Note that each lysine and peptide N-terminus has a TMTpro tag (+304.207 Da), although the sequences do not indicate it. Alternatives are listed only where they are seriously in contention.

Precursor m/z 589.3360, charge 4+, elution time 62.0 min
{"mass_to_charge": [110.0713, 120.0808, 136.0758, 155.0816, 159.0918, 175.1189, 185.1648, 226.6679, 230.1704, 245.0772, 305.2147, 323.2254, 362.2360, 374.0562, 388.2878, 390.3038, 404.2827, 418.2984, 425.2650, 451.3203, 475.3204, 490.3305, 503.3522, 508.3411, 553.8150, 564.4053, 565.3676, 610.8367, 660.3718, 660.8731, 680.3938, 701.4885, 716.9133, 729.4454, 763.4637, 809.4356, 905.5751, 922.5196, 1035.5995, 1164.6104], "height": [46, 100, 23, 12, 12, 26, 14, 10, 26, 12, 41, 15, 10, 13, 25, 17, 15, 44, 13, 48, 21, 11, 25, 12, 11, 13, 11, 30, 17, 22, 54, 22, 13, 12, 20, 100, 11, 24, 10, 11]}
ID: IFDEILVNAADNKQR
Assignment confidence: 0.99
Chemical formula: C92[13C]14H174N24[15N]4O31
Theoretical neutral mass: 2353.3251 Da
Mass error: -4.3 ppm
Bonds covered: 10 of 14
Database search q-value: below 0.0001
Neutral mass: 2353.315 Da
Fragment annotation:
175.12	y1
425.27	y4++
553.82	y7++
610.84	y8++
660.37	y9++
716.91	y10++
418.30	b1
565.37	b2
680.39	b3
809.44	b4
922.52	b5
1035.60	b6
390.30	a1
245.08	internal-DE
120.08	immonium F
305.21	tag ion
660.87	y9++ isotope

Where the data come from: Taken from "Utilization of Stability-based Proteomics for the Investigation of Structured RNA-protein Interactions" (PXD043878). The sample under study is from Homo sapiens. Sample conditions: strain: LNCaP; material: nuclear lysate. The protease here was trypsin. Acquisition details: instrument Orbitrap Exploris 480, fragmentation HCD.